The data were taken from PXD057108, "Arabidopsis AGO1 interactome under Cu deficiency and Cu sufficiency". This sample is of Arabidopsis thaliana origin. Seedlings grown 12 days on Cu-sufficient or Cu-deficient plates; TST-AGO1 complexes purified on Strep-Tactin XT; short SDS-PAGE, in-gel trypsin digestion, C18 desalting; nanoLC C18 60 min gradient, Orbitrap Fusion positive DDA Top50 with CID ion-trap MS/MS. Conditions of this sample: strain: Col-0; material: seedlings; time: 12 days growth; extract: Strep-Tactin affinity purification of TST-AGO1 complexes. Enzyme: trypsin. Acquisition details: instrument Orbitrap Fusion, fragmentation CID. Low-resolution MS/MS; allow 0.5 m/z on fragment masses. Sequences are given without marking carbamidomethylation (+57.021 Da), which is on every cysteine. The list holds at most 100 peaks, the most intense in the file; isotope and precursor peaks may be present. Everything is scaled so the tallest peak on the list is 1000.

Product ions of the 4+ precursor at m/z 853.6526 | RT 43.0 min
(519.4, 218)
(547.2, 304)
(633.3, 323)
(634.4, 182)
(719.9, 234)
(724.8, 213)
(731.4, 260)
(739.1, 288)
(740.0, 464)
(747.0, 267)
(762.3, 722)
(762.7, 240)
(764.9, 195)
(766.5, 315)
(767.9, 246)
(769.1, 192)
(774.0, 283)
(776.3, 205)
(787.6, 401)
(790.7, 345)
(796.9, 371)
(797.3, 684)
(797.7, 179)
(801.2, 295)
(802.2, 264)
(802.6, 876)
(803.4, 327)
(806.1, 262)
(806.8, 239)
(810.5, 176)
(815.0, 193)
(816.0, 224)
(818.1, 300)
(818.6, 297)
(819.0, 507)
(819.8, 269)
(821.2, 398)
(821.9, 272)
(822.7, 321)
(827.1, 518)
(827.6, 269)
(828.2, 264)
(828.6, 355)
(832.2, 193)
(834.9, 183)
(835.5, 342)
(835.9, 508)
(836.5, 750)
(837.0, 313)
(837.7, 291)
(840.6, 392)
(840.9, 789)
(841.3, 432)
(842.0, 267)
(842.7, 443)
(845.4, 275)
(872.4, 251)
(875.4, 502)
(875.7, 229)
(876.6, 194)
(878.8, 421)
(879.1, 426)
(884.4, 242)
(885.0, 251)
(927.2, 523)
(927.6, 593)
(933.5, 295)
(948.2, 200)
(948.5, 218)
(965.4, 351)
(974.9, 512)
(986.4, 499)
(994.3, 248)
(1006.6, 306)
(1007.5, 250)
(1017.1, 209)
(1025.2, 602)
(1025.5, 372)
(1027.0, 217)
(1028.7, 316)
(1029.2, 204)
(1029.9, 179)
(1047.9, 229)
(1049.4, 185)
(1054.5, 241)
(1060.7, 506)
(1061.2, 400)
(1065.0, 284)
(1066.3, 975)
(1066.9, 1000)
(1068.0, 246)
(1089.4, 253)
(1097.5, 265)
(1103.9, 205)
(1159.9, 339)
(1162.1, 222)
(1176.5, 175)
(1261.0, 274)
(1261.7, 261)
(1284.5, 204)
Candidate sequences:
1. SQLQTANEDTDNKKSDNIDSNSMLENSLTAK, probability 0.99
Mods: none | Mass error: +2.0 ppm | Bonds covered: 11 of 30
Assignments: 519.4 is y5 | 633.3 is y6 | 762.3 is y7 | 875.4 is y8 | 1006.6 is y9 | 819.0 is y15^2+ | 1028.7 is y28^3+ | 1066.3 is y29^3+ | 872.4 is b8 | 787.6 is b14^2+ | 1159.9 is b21^2+ | 1007.5 is y9 M+1